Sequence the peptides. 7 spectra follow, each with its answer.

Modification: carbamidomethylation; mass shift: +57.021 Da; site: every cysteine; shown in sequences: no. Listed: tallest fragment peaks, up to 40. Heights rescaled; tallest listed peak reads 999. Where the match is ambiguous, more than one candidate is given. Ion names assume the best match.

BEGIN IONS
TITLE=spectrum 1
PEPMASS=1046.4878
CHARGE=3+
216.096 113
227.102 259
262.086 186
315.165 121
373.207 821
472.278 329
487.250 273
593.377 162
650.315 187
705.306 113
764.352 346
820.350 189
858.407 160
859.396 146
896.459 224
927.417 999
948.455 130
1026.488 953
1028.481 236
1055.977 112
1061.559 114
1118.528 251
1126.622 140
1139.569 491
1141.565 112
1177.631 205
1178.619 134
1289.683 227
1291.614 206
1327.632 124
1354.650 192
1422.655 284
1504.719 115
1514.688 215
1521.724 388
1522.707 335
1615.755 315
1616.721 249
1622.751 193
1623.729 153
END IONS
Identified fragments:
373.21 → y3
487.25 → y4
650.32 → y5
764.35 → y6
927.42 → y7
1026.49 → y8
1139.57 → y9
1354.65 → y11
1514.69 → y12
1615.76 → y13
472.28 → b4
948.46 → b8
1061.56 → b9
1291.61 → b11
1422.66 → b12
1521.72 → b13
1622.75 → b14
1055.98 → b18^2
1504.72 → b13-17
216.10 → internal-SQ
227.10 → internal-EP
262.09 → internal-TC
705.31 → internal-PESYLD
1522.71 → b13 isotope
1623.73 → b14 isotope
Candidate: TKLEPESYLDDMVTCSQIVYNYNPEK via the M+1 peak
Reliability: confident

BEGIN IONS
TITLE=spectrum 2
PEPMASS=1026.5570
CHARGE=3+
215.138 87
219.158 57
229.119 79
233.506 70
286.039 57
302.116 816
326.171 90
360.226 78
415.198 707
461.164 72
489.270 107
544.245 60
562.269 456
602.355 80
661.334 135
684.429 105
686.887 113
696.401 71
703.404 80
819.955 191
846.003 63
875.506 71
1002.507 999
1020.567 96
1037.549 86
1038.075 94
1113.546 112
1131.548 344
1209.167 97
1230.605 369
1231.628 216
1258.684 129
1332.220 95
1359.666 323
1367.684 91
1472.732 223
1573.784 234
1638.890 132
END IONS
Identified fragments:
360.23 → y3
489.27 → y4
602.36 → y5
703.40 → y6
1002.51 → y9
1131.55 → y10
1230.61 → y11
1359.67 → y12
1472.73 → y13
1573.78 → y14
1037.55 → y19^2
302.12 → b2
415.20 → b3
562.27 → b4
661.33 → b5
1038.08 → b18^2
1113.55 → y10-18
544.25 → b4-18
686.89 → b12-18^2
1020.57 → prec-17^3
215.14 → internal-TL
229.12 → internal-EV
326.17 → internal-VEP
1231.63 → y11 isotope
Candidate: [+42.0106]-MQIFVKTLTGKTITLEVEPSDTIENVK via the M+1 peak
Reliability: confident

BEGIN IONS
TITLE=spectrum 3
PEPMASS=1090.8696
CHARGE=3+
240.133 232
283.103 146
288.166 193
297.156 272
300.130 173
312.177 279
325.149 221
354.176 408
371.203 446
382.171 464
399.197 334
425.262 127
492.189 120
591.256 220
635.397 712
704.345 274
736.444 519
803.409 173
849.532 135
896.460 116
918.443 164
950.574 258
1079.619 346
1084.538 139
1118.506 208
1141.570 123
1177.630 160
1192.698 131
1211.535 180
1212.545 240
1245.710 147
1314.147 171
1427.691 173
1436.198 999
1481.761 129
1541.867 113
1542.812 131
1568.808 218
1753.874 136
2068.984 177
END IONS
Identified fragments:
312.18 → y2
425.26 → y3
635.40 → y5
736.44 → y6
849.53 → y7
950.57 → y8
1079.62 → y9
1192.70 → y10
1481.76 → y12
1568.81 → y13
1753.87 → y15
2068.98 → y18
1084.54 → y19^2
1314.15 → y23^2
1436.20 → y25^2
300.13 → b4
399.20 → b5
283.10 → b4-17
382.17 → b5-17
371.20 → a5
492.19 → internal-PFSC
591.26 → internal-PFSCV
704.35 → internal-PFSCVI
Candidate: GQGGVPFSCVIVDEAGQSCEIETLTPLIHR via the M+1 peak
Reliability: confident

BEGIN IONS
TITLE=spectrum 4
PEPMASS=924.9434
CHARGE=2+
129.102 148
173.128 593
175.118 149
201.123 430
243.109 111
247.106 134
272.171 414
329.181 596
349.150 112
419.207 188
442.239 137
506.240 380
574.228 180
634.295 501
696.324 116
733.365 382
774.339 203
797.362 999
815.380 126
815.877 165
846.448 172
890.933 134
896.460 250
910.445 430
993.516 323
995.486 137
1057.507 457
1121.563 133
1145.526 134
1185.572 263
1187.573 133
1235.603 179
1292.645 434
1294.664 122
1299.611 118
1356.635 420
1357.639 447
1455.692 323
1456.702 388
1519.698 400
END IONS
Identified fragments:
175.12 → y1
272.17 → y2
419.21 → y3
506.24 → y4
634.30 → y5
797.36 → y6
910.45 → y7
1057.51 → y8
1185.57 → y9
1299.61 → y10
1356.64 → y11
1519.70 → y12
201.12 → b2
329.18 → b3
442.24 → y4-64
733.37 → y6-64
846.45 → y7-64
993.52 → y8-64
1121.56 → y9-64
1235.60 → y10-64
1292.65 → y11-64
1455.69 → y12-64
815.38 → y13-18^2
774.34 → b7-17
173.13 → a2
243.11 → internal-NQ
349.15 → internal-QYG
815.88 → y13-18^2 isotope
1357.64 → y11 isotope
1456.70 → y12-64 isotope
Candidate: SLQYGNQFIYQSM[+15.9949]PR via the M+1 peak
Reliability: confident

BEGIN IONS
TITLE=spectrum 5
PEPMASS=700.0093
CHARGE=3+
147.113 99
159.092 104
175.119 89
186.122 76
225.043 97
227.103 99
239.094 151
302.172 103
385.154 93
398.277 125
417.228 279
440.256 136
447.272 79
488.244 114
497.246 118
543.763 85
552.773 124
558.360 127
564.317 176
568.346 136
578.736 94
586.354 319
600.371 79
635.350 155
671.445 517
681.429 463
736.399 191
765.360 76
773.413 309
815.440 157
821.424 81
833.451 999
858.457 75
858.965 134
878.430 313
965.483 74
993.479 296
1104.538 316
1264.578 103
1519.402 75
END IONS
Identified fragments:
175.12 → y1
564.32 → y4
635.35 → y5
736.40 → y6
833.45 → y7
417.23 → y7^2
993.48 → y8
497.25 → y8^2
447.27 → b4
821.42 → b8
878.43 → b9
488.24 → b10^2
1104.54 → b11
552.77 → b11^2
1264.58 → b12
815.44 → y7-18
543.76 → b11-18^2
227.10 → internal-PE
Candidate: LPVHGTTDGPECPTAFLER via the M+1 peak
Reliability: confident

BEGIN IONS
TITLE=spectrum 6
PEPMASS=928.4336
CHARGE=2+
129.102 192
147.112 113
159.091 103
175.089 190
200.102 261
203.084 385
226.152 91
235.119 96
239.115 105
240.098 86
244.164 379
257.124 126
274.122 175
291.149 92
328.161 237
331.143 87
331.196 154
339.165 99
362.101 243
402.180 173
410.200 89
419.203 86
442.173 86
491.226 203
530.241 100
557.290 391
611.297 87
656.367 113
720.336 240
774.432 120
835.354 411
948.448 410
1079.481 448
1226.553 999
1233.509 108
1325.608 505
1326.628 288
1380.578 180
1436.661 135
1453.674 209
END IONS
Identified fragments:
147.11 → y1
244.16 → y2
331.20 → y3
491.23 → y4
720.34 → y6
835.35 → y7
948.45 → y8
1079.48 → y9
1226.55 → y10
1325.61 → y11
1453.67 → y12
203.08 → b2
274.12 → b3
402.18 → b4
530.24 → b5
129.10 → y1-18
226.15 → y2-18
1436.66 → y12-17
611.30 → b6-18
175.09 → a2
200.10 → internal-AQ
257.12 → internal-QQ
328.16 → internal-AQQ
331.14 → internal-MAQ
1326.63 → y11 isotope
Candidate: AMAQQVFMLDTQCSPK via the M+1 peak
Reliability: confident

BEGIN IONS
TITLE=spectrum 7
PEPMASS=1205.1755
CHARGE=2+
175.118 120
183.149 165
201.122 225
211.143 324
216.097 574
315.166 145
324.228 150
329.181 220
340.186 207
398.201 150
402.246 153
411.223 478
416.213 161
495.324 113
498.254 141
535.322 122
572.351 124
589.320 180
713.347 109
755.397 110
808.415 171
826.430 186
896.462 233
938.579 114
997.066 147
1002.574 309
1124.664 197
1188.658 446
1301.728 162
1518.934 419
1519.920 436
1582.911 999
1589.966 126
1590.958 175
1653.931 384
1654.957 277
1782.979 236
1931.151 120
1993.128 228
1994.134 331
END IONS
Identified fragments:
175.12 → y1
402.25 → y4
572.35 → y6
1002.57 → y10
1188.66 → y11
1301.73 → y12
1582.91 → y15
1653.93 → y16
1782.98 → y17
1993.13 → y19
997.07 → y19^2
216.10 → b2
329.18 → b3
416.21 → b4
755.40 → b7
826.43 → b8
938.58 → y10-64
1124.66 → y11-64
1589.97 → y16-64
398.20 → b4-18
808.42 → b8-18
183.15 → internal-PL-28
201.12 → internal-LS
211.14 → internal-PL
340.19 → internal-PLE
411.22 → internal-PLEA
1590.96 → y16-64 isotope
1654.96 → y16 isotope
1994.13 → y19 isotope
Candidate: SQLSPLEAPALLWGLLM[+15.9949]AVGAVR via the M+1 peak
Reliability: confident

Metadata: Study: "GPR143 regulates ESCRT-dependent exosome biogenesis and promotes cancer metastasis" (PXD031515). Species of origin: Homo sapiens. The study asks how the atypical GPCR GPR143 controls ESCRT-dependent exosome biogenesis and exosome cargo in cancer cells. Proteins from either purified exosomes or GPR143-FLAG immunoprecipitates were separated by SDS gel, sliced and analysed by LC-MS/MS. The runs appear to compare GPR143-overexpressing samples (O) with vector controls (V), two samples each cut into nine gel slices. Measured on Q Exactive.